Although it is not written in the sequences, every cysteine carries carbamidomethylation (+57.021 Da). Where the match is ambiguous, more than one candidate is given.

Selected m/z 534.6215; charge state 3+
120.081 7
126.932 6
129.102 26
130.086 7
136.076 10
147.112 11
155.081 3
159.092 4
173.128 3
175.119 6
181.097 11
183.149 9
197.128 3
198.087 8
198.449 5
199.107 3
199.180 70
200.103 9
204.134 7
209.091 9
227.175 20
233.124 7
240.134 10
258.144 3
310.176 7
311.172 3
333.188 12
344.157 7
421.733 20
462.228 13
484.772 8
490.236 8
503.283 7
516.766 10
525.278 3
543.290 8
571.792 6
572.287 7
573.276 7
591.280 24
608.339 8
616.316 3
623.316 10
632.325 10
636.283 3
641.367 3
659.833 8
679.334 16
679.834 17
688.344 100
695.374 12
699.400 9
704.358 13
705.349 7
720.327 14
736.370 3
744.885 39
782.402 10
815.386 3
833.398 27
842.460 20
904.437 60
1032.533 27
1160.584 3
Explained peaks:
y13^2: 688.34
a2: 199.18
y8: 904.44
y14^2: 744.89
y7: 833.40
y9: 1032.53
b2: 227.18
y13-NH3^2: 679.83
y13-H2O^2: 679.33
y6: 704.36
y4: 462.23
y3: 333.19
y9^2: 516.77
internal LGS-H2O: 240.13
internal AQ: 200.10
y12^2: 659.83
y10-NH3^2: 572.29
internal GSAQ: 344.16
y1: 175.12
y10-H2O^2: 571.79
y10: 1160.58
y7-H2O: 815.39
y11^2: 616.32
y14-NH3^2: 736.37
internal LGS: 258.14
Candidates, best first: {"ILGSAQKAELEETGR": "high, 99%"}
Mods: none
Chemical formula: C67H116N20O25
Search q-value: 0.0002

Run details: The protease here was trypsin. Fragmentation by HCD.